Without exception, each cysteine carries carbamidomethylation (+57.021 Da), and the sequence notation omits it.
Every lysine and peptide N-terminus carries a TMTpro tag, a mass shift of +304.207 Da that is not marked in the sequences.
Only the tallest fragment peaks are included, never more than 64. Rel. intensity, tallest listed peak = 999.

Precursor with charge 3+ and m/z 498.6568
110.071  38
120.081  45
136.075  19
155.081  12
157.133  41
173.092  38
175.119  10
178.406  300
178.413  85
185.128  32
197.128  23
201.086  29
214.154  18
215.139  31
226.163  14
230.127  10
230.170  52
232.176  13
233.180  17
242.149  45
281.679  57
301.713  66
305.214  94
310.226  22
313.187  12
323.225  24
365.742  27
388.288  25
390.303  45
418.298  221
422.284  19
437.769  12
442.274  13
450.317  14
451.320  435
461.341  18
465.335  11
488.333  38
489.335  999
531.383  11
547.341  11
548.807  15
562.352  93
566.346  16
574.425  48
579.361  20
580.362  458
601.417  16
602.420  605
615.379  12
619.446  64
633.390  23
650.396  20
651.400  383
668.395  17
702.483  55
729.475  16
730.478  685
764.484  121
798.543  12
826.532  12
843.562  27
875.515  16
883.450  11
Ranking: {"LALQLAEK": "99%"}
Elemental formula: C56[13C]14H122N12[15N]4O18
Mass error: +0.8 ppm
Matched intensity: 80%
Backbone bonds with an ion: 7 of 7
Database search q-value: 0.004
Precursor neutral mass: 1492.949 Da
Stretches of unproven order: none
Fragment annotation:
| m/z | ion |
|---|---|
| 157.133 | int(AL-CO) |
| 173.092 | int(AE-CO) |
| 185.128 | int(AL) |
| 201.086 | int(AE) |
| 214.154 | int(LQ-CO) |
| 226.163 | y(1) 2+ |
| 242.149 | int(LQ) |
| 281.679 | y(2)-H2O 2+ |
| 305.214 | whole tag |
| 313.187 | int(ALQ) |
| 390.303 | a(1) |
| 418.298 | b(1) |
| 437.769 | y(5)-H2O 2+ |
| 451.320 | y(1) |
| 461.341 | a(2) |
| 489.335 | b(2) |
| 562.352 | y(2)-H2O |
| 574.425 | a(3) |
| 580.362 | y(2) |
| 602.420 | b(3) |
| 633.390 | y(3)-H2O |
| 651.400 | y(3) |
| 702.483 | a(4) |
| 730.478 | b(4) |
| 764.484 | y(4) |
| 826.532 | b(5)-NH3 |
| 843.562 | b(5) |
| 875.515 | y(5)-NH3 |

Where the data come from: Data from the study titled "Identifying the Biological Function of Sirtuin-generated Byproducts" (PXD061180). Species sampled: Homo sapiens. Sample conditions: strain: HCT116; material: cell lysate; extract: soluble fraction after 48-58 °C heat gradient; multiplexed treatments: water control, O-acetyl-ADP-ribose, ADP-ribose, nicotinamide, NAD, AMP (1 mM each). The proteins were cleaved with trypsin. MS/MS on Orbitrap Fusion Lumos, fragmentation by HCD.